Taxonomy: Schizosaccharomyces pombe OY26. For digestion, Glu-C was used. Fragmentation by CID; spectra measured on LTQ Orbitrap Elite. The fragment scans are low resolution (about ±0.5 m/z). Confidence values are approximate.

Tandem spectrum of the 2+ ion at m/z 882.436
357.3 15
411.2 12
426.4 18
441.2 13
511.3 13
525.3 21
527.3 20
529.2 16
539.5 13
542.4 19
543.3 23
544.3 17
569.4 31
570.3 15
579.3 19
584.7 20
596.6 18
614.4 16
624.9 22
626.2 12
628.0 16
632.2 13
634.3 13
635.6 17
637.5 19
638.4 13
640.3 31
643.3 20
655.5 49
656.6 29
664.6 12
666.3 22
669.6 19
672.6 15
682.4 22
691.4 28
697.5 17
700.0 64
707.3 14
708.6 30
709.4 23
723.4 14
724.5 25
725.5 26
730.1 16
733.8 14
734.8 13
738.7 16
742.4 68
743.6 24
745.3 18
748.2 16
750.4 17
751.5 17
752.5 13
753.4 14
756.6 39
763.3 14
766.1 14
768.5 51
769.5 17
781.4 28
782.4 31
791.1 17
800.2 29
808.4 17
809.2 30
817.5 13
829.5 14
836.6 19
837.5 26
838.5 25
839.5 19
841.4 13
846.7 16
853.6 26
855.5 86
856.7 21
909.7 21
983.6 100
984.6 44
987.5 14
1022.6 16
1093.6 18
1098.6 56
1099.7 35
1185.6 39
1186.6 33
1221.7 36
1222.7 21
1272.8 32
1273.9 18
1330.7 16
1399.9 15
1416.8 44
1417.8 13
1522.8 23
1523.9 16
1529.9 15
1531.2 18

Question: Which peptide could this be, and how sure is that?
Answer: LQDSVKALQDSSGSLSE [0.99]

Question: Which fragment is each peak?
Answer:
mz,ion
357.3,b3
525.3,b5-H2O
543.3,b5
579.3,y6
643.3,a6
666.3,y7
724.5,b7-H2O
725.5,b7-NH3
742.4,b7
743.6,b7 isotope
763.3,y8-H2O
781.4,y8
837.5,b8-H2O
855.5,b8
856.7,b8 isotope
983.6,b9
984.6,b9 isotope
1022.6,y10
1093.6,y11
1098.6,b10
1099.7,b10 isotope
1185.6,b11
1186.6,b11 isotope
1221.7,y12
1222.7,y12 isotope
1272.8,b12
1273.9,b12 isotope
1416.8,b14
1417.8,b14 isotope
1522.8,y15
1523.9,y15 isotope
1529.9,b15